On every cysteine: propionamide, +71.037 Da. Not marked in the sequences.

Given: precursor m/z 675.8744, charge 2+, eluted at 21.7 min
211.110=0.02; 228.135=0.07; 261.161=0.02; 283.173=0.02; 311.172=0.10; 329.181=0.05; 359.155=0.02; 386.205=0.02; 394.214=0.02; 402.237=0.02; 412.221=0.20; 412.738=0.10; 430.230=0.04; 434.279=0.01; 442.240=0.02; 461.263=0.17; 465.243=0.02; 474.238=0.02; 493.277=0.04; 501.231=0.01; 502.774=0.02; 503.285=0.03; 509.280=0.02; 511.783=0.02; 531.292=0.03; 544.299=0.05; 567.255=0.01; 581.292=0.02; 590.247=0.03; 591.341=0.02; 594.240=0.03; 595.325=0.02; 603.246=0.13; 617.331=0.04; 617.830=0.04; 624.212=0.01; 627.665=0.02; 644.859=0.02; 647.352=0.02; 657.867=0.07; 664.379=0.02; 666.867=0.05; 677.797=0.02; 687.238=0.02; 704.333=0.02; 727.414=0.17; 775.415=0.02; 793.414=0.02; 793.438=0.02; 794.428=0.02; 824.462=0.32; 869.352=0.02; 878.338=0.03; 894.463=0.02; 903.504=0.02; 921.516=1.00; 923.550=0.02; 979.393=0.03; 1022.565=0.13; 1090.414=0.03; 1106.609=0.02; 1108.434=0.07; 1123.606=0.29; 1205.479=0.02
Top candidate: VQTTPPPAVQGQK
Estimated confidence: probable, 90%
Other candidates: n/a
Modified residues: none
Precursor error: +2.9 ppm
Intensity explained: 73%
Bonds covered: 5 of 12
From protein: AP2-associated protein kinase 1 (AAK1, Q2M2I8)
Location: 603-615
Stretches of unproven order: V1-Q2, P7-K13
Labelled peaks:
211.11  b2-NH3
228.14  b2
311.17  b3-H2O
329.18  b3
402.24  a4
412.22  b4-H2O
412.74  y8^2
430.23  b4
442.24  y4-H2O
461.26  y9^2
493.28  int PPAVQ
502.77  y10-H2O^2
509.28  b5-H2O
511.78  y10^2
617.33  y12-H2O^2
617.83  y12-NH3^2
666.87  precursor-H2O^2
727.41  y7
824.46  y8
921.52  y9
1022.57  y10
1123.61  y11

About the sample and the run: Source organism: Homo sapiens. The sample was digested using trypsin. What were the spectra measured on? timsTOF Pro.